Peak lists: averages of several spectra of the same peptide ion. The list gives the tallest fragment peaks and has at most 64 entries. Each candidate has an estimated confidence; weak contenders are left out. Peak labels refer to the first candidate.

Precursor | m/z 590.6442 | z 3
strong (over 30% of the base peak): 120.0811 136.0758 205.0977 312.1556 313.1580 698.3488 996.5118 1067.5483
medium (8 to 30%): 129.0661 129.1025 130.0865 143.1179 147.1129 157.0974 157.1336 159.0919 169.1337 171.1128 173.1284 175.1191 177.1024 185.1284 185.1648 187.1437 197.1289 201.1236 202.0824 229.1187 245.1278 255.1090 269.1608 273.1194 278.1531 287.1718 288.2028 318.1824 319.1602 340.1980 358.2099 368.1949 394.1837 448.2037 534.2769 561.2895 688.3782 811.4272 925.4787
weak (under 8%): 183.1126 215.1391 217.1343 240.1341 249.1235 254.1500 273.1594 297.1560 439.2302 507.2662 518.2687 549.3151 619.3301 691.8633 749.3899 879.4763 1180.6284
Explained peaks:
| m/z | ion |
|---|---|
| 147.1129 | y1 +K |
| 319.1602 | y3 +GD |
| 448.2037 | y4 +E |
| 561.2895 | y5 +L |
| 698.3488 | y6 +H |
| 811.4272 | y7 +I |
| 925.4787 | y8 +N |
| 996.5118 | y9 +A |
| 1067.5483 | y10 +A |
| 534.2769 | y10++ |
| 1180.6284 | y11 +I |
| 205.0977 | b2 +FG |
| 318.1824 | b3 +I |
| 129.1025 | y1-H2O |
| 130.0865 | y1-NH3 |
| 177.1024 | a2 |
| 202.0824 | int(GGS) |
| 273.1194 | int(AGGS) |
| 120.0811 | F immonium |
Match: FGIAGGSIAANIHLEGDK
Certainty: confident, 99%
Alternative assignments: nothing close
Modified residues: none; Chemical formula: C78H124N22O25; Explained intensity: 43%; Bond coverage: 12 of 17; Residues whose order the peaks leave open: F1-G2, A4-S7, G16-D17

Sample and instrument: Sample organism: Escherichia coli. Dissociation method: HCD.